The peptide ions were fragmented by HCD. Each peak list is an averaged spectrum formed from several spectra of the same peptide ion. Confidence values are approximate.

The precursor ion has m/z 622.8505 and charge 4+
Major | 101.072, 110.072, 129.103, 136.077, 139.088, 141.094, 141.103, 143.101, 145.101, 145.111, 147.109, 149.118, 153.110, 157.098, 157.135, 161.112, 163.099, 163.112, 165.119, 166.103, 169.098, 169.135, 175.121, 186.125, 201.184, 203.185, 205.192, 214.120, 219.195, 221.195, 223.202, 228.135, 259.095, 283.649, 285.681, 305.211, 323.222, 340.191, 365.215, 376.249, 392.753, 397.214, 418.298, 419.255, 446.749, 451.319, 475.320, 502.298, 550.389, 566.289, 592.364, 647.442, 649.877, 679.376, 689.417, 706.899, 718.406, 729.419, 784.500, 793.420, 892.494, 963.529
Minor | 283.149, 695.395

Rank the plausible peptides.
(+304.21)-NM(+15.99)INVALNN(+0.98)GTLQHPVK(+304.21) 95%

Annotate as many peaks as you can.
y1 at 451.319, y3 at 647.442, H immonium at 110.072, b1 at 419.255, b2 at 566.289, intact tag at 305.211, b4 at 793.420, y8++ at 592.364, b3 at 679.376, y4 at 784.500, y10++ at 706.899, y9++ at 649.877, b5 at 892.494, b6 at 963.529, b4-CH4SO at 729.419, y4++ at 392.753, y2 at 550.389, b2-CH4SO at 502.298, Q immonium at 101.072

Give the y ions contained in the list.
y1, y2, y3, y4, y8, y9 and y10.

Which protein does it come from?
Small ribosomal subunit protein uS5 (rpsE, P0A7W1), residues 70 to 86.

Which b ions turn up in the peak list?
b1, b2, b3, b4, b5 and b6.

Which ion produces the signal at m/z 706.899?
m/z 706.899: y10++, the last 10 residues (NNGTLQHPVK), charge 2+.